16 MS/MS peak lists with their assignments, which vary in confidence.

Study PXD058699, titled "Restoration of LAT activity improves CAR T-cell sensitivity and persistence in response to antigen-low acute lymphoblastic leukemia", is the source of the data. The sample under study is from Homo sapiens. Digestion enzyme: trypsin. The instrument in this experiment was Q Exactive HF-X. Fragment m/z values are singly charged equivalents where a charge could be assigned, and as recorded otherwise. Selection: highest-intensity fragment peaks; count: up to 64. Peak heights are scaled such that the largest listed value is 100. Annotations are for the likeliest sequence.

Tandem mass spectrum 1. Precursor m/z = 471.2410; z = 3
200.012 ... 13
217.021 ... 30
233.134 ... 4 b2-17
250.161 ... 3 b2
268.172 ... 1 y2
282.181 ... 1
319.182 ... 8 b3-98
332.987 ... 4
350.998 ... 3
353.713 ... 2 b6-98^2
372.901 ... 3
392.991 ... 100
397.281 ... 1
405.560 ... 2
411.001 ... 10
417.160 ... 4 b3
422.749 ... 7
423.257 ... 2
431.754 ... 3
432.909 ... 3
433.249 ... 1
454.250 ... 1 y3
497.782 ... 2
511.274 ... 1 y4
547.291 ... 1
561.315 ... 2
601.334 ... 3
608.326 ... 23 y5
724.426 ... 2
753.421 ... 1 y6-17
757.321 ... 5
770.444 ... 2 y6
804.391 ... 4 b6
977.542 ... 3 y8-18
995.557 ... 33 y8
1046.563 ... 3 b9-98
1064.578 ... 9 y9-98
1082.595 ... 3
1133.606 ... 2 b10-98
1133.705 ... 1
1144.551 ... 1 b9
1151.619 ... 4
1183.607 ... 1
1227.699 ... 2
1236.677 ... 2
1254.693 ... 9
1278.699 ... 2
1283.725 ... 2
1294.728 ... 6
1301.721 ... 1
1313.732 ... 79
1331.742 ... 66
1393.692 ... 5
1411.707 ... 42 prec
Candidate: SR(+6)S(ph)PQR(+6)PGWSR(+6) 98%
Mods: a heavy SILAC label on R2, phosphorylation on S3, a heavy SILAC label on R6 and a heavy SILAC label on R11 | Chemical formula: C37[13C]18H89N22O19P | Cleavages seen: 7 of 10 | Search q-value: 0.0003

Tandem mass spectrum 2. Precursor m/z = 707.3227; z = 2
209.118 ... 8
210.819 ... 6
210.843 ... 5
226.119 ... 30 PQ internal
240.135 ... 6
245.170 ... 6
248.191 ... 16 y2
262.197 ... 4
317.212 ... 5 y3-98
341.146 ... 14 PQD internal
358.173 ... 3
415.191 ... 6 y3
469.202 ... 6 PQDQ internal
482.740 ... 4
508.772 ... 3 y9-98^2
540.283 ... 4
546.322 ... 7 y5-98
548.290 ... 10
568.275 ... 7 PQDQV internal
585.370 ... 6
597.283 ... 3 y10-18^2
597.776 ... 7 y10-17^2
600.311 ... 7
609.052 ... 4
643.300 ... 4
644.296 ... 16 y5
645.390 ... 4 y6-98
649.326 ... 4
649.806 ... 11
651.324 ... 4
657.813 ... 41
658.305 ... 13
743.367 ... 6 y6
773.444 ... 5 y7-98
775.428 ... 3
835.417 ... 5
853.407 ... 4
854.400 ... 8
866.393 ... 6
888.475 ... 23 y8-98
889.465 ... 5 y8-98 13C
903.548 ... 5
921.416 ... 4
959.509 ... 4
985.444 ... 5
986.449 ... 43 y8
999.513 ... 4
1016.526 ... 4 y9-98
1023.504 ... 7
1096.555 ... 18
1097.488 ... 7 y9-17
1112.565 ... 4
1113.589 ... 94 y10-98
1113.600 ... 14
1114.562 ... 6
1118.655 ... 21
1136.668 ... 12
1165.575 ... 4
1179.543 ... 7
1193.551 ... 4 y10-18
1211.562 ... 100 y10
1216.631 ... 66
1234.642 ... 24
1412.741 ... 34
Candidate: AMPQDQVTQS(ph)PK(+4) 99%
Mods: phosphorylation on S10 and a SILAC label on K12 | Chemical formula: C55H89[2H]4N16O23PS | Cleavages seen: 6 of 11 | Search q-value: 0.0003

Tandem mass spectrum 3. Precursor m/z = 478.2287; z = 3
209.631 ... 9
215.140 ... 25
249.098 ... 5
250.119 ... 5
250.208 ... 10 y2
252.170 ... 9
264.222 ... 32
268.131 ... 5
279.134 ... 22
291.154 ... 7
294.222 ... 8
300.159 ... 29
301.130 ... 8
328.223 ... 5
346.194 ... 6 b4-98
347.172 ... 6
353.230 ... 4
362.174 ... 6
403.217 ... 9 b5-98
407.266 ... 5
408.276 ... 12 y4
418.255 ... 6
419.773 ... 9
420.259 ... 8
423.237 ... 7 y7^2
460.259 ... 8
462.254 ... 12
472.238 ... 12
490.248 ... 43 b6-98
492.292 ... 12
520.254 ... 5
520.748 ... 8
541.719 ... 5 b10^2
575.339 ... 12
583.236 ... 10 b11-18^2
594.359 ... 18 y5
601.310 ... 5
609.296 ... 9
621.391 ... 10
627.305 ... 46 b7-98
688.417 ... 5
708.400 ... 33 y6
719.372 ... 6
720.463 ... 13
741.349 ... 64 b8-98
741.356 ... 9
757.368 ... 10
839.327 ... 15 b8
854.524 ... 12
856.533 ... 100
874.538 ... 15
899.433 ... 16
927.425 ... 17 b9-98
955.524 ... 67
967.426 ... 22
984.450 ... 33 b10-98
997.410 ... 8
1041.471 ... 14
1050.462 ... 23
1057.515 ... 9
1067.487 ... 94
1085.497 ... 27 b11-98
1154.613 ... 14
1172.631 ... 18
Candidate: R(+6)GGS(ph)GSHNWGTVK(+4) 65% / R(+6)GGSGS(ph)HNWGTVK(+4) 30%
The peaks do not settle the modification site.

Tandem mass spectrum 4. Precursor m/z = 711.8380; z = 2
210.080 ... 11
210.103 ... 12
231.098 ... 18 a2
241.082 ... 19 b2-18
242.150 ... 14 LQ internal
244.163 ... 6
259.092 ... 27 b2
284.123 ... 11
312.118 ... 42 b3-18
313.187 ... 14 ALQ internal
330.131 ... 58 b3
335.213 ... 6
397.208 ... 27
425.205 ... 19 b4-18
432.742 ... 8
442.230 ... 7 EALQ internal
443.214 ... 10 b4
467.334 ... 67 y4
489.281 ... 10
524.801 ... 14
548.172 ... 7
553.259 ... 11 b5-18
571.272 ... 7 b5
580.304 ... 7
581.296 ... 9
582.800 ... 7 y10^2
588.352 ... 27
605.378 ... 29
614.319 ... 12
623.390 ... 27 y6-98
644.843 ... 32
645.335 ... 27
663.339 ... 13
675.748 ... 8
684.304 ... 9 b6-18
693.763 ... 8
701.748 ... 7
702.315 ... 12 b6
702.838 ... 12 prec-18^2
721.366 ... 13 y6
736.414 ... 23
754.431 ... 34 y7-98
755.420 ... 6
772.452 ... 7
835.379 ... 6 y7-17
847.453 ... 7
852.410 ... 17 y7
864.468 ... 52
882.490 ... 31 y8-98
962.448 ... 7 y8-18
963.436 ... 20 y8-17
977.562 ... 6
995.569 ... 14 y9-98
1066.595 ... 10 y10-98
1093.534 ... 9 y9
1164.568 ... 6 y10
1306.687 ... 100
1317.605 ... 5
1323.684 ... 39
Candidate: EEALQMSS(ph)PGR(+6)K(+4) 95%
Mods: phosphorylation on S8, a heavy SILAC label on R11 and a SILAC label on K12 | Chemical formula: C48[13C]6H90[2H]4N17O23PS | Cleavages seen: 6 of 11

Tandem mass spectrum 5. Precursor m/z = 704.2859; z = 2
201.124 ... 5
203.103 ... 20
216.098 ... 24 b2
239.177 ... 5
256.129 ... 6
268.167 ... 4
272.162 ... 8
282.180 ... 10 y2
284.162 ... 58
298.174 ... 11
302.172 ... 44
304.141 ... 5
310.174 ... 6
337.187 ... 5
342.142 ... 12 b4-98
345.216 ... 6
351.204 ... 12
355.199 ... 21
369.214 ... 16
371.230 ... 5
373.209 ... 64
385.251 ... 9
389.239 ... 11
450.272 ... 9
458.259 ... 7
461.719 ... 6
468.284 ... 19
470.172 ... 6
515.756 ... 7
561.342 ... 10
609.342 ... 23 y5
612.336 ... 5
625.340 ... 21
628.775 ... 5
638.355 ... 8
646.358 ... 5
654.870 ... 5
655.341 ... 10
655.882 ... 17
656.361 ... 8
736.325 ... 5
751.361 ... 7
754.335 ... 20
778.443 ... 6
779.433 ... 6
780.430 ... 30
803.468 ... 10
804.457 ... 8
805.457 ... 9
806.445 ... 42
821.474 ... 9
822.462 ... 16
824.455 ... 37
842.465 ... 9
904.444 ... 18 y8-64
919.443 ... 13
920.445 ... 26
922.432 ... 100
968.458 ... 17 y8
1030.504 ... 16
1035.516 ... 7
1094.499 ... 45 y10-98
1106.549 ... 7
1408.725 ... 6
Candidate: SQGS(ph)PM(ox)DPMVMK(+4) 55% / SQGS(ph)PMDPM(ox)VMK(+4) 20% / SQGS(ph)PMDPMVM(ox)K(+4) 10%
The peaks do not settle the modification site.

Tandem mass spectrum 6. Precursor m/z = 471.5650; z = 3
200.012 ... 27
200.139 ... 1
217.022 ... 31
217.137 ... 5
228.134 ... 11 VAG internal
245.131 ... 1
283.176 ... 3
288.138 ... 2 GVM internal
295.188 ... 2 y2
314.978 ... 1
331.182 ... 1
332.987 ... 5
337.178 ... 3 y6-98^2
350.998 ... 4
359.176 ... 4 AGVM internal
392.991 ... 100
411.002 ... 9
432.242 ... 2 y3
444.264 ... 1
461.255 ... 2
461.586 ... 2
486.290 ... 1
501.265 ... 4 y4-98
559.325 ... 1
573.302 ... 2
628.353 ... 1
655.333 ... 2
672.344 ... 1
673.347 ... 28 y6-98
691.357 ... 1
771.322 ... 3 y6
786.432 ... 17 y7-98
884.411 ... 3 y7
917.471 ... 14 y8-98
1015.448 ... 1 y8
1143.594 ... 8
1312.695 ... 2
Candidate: AVAGVMITAS(ph)HNR(+6) 80% / AVAGVMIT(ph)ASHNR(+6) 20%
The peaks do not settle the modification site.

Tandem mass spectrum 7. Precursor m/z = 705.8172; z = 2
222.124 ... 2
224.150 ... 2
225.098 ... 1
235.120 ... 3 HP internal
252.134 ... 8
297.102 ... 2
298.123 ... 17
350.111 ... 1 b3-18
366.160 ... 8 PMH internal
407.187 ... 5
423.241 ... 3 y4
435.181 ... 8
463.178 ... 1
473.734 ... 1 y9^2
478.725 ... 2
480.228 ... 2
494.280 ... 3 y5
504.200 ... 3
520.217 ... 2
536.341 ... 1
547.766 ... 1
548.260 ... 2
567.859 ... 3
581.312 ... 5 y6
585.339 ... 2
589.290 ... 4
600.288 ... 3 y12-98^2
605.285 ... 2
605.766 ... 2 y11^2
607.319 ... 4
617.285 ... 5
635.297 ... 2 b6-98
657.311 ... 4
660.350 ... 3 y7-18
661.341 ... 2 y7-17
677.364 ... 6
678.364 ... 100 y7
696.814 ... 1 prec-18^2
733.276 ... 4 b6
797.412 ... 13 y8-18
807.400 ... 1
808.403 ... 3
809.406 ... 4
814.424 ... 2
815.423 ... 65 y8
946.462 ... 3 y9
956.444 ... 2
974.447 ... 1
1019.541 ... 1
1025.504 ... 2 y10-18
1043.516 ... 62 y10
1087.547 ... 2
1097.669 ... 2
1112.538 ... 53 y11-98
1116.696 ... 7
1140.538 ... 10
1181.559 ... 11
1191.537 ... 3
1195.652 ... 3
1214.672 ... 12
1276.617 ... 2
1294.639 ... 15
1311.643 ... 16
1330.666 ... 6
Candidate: ISS(ph)PMHPSAGGQR(+6) 95%
Mods: phosphorylation on S3 and a heavy SILAC label on R13 | Chemical formula: C48[13C]6H90N19O21PS | Cleavages seen: 8 of 12 | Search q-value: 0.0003

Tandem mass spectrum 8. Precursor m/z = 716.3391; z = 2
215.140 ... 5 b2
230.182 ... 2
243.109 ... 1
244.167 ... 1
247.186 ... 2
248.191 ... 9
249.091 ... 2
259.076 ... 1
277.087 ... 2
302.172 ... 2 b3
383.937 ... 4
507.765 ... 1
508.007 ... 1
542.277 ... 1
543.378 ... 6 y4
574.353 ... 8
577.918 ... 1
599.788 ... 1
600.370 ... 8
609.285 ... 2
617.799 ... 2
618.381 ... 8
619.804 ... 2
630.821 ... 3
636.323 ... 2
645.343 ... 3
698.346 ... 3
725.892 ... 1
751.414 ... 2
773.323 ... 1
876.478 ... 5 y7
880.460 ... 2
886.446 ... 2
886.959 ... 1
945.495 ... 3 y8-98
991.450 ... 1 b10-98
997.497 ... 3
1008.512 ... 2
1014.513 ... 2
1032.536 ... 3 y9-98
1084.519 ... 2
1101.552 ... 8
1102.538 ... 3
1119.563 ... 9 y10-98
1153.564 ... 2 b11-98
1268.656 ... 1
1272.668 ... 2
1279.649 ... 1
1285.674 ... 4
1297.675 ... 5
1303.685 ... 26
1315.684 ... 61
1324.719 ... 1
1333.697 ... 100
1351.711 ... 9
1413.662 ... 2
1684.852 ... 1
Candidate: TLSSS(ph)SMDLSR(+6)R(+6) 45% / TLSS(ph)SSMDLSR(+6)R(+6) 35%
The peaks do not settle the modification site.

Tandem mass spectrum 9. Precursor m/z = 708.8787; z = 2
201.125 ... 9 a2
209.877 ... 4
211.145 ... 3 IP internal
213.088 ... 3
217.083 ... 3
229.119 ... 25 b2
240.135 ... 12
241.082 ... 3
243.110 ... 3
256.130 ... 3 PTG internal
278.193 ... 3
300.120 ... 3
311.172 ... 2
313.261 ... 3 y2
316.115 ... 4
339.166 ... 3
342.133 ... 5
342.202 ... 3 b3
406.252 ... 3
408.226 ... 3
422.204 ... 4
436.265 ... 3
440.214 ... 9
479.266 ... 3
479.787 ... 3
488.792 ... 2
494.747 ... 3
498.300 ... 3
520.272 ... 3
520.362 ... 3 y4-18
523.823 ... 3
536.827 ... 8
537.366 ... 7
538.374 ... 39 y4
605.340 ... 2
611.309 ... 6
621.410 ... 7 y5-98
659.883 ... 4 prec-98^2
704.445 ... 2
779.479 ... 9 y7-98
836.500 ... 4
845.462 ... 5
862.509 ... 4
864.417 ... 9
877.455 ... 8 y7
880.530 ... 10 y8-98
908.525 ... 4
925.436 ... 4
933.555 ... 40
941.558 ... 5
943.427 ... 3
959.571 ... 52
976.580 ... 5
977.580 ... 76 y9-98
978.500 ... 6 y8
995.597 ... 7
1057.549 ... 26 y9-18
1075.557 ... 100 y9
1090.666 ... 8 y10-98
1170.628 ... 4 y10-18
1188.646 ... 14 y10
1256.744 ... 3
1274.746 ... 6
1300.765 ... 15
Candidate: LDIPTGTT(ph)PQR(+6)K(+4) 95%
Mods: phosphorylation on T8, a heavy SILAC label on R11 and a SILAC label on K12 | Chemical formula: C51[13C]6H96[2H]4N17O22P | Cleavages seen: 6 of 11 | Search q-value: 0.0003

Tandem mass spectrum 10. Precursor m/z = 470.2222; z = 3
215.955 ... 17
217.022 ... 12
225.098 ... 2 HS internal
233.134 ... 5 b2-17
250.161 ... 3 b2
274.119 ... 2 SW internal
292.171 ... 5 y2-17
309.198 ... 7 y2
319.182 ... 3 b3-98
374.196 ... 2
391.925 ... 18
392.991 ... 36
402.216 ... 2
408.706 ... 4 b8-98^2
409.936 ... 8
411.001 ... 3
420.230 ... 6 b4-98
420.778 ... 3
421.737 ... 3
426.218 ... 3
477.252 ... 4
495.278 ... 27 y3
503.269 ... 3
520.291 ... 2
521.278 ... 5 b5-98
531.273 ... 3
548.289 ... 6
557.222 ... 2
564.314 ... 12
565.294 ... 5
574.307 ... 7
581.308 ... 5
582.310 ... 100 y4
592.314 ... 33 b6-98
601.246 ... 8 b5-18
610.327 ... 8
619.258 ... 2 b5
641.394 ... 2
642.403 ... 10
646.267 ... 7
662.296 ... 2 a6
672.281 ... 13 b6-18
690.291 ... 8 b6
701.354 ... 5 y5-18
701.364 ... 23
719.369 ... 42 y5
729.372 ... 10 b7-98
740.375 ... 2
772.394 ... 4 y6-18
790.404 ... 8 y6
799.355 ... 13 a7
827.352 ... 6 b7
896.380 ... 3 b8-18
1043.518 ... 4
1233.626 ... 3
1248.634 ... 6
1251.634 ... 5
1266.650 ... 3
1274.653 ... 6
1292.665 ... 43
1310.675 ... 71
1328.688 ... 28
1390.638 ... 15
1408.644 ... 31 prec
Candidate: SR(+6)S(ph)TTAHSWQR(+6) 85% / SR(+6)ST(ph)TAHSWQR(+6) 15%
The peaks do not settle the modification site.
Mods: a heavy SILAC label on R2, phosphorylation on S3 and a heavy SILAC label on R11 | Chemical formula: C42[13C]12H86N21O21P | Cleavages seen: 6 of 10 | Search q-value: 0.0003

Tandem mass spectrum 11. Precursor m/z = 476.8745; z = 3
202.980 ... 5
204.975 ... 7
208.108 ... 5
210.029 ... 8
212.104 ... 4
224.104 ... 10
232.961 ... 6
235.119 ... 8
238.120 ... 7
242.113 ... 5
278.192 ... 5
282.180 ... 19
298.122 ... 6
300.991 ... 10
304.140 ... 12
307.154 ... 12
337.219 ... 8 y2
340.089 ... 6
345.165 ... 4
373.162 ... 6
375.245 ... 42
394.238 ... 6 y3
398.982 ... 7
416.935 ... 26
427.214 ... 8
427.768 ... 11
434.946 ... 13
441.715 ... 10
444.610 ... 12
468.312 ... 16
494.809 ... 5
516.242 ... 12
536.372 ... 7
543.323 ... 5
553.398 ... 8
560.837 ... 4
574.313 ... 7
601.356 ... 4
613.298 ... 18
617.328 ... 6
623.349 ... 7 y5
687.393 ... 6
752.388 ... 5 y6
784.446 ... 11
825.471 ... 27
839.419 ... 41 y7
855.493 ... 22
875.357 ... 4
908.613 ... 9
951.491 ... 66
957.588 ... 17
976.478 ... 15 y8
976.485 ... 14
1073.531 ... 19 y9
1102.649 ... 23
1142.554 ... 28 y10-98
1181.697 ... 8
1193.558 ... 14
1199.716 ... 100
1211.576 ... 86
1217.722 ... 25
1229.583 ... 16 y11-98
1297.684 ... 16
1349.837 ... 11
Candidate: TSS(ph)PHSETQGWK(+4) 50% / TS(ph)SPHSETQGWK(+4) 20% / T(ph)SSPHSETQGWK(+4) 15%
The peaks do not settle the modification site.

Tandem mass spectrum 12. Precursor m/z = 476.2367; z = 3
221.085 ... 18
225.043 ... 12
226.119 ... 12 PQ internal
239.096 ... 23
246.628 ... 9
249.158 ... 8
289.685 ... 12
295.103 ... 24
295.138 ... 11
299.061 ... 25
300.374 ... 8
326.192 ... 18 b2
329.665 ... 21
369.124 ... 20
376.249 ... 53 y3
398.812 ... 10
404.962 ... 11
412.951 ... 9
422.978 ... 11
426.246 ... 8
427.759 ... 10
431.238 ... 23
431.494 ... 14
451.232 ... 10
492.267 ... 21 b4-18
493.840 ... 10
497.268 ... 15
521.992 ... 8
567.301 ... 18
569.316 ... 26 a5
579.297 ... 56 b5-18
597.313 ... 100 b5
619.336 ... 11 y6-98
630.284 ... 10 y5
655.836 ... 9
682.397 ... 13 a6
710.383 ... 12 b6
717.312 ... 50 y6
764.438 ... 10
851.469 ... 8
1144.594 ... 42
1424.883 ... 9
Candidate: R(+6)YPSSISSS(ph)PQK(+4) 70% / R(+6)YPSSISS(ph)SPQK(+4) 10%
The peaks do not settle the modification site.

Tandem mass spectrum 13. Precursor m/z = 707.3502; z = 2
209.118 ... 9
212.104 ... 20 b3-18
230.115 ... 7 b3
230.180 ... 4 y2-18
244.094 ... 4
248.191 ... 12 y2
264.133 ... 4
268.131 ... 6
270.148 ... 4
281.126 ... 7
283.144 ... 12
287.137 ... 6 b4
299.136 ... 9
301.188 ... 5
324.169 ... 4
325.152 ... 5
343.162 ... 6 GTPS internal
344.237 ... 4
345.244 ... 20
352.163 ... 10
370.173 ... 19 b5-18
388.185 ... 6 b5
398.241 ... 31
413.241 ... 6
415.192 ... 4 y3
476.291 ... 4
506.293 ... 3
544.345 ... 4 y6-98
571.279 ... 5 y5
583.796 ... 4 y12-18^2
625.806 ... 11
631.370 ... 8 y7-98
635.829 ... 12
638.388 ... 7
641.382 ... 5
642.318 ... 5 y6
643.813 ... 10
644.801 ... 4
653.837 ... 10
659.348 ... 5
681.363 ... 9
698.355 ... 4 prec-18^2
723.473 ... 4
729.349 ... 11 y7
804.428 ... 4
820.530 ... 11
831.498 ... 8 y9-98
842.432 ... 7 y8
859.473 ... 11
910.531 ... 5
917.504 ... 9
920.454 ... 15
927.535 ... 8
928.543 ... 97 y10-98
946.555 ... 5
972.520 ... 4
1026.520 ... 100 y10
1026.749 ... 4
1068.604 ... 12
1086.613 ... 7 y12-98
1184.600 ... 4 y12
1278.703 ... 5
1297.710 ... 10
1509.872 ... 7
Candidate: ASAGTPSLSAGVS(ph)PK(+4) 99%
Mods: phosphorylation on S13 and a SILAC label on K15 | Chemical formula: C56H93[2H]4N16O24P | Cleavages seen: 9 of 14 | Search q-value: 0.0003

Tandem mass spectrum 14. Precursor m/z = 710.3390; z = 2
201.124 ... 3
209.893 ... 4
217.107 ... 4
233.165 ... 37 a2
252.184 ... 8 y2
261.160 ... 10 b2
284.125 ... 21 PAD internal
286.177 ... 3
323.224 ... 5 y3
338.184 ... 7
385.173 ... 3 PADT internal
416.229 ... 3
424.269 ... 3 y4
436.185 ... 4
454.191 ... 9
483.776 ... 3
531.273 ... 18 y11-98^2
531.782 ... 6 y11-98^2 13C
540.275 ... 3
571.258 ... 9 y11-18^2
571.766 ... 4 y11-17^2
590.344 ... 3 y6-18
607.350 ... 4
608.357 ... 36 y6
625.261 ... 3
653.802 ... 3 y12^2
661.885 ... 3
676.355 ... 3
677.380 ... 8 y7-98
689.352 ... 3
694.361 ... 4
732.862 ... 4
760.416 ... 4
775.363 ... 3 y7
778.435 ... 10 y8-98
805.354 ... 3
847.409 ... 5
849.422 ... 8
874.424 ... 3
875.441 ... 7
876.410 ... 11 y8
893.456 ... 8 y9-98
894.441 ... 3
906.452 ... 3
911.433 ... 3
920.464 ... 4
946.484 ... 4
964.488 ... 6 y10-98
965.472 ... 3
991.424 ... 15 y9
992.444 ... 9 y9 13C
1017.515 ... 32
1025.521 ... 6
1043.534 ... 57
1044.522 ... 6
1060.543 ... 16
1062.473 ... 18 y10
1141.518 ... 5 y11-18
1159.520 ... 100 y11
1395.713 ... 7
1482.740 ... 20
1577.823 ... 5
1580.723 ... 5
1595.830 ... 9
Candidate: LFPADTS(ph)PSTATK(+4) 98%
Mods: phosphorylation on S7 and a SILAC label on K13 | Chemical formula: C59H91[2H]4N14O24P | Cleavages seen: 10 of 12 | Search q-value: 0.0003

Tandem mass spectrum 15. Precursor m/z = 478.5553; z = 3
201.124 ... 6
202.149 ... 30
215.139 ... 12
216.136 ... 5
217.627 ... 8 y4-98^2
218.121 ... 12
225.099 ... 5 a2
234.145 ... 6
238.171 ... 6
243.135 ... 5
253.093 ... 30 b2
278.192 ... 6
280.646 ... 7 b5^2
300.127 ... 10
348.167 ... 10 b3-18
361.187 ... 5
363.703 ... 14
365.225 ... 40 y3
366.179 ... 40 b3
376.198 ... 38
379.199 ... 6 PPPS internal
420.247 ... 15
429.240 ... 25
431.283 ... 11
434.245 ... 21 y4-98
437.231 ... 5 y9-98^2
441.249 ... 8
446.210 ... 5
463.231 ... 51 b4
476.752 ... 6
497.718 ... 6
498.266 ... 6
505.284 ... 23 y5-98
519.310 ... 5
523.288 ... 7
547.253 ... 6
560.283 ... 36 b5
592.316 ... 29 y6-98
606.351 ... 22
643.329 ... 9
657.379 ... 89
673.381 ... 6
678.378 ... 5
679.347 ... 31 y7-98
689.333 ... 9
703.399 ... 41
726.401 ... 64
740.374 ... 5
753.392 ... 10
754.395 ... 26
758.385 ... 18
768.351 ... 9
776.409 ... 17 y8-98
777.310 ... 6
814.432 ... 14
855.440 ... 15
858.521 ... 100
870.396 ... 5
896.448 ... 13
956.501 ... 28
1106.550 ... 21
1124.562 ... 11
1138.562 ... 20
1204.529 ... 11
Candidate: DHLPPPSSAS(ph)PSR(+6) 90% / DHLPPPSS(ph)ASPSR(+6) 5%
The peaks do not settle the modification site.
Mods: phosphorylation on S10 and a heavy SILAC label on R13 | Chemical formula: C51[13C]6H91N18O23P | Cleavages seen: 5 of 12

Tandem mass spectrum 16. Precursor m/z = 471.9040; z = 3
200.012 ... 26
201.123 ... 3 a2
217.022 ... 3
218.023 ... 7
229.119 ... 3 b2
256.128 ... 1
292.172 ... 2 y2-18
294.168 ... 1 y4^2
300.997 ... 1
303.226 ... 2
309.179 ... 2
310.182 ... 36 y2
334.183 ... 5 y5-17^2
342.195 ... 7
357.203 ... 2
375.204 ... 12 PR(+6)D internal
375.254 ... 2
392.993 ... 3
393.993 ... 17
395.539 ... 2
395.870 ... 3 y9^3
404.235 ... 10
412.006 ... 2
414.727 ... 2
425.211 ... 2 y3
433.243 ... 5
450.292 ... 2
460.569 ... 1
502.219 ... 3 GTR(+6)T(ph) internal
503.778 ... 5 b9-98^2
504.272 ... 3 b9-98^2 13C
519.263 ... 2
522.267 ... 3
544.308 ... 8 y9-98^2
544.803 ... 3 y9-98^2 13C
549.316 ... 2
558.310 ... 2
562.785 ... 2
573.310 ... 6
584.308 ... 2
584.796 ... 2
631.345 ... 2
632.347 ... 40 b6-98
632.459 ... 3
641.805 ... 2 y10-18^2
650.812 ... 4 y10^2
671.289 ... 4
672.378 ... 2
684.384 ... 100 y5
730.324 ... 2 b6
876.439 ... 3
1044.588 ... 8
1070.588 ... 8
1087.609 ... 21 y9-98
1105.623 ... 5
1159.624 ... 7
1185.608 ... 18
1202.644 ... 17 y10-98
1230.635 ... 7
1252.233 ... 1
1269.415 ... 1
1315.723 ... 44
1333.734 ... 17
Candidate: IDGTR(+6)T(ph)PR(+6)DER(+6) 90% / IDGT(ph)R(+6)TPR(+6)DER(+6) 5%
The peaks do not settle the modification site.
Mods: a heavy SILAC label on R5, phosphorylation on T6, a heavy SILAC label on R8 and a heavy SILAC label on R11 | Chemical formula: C34[13C]18H91N20O23P | Cleavages seen: 6 of 10 | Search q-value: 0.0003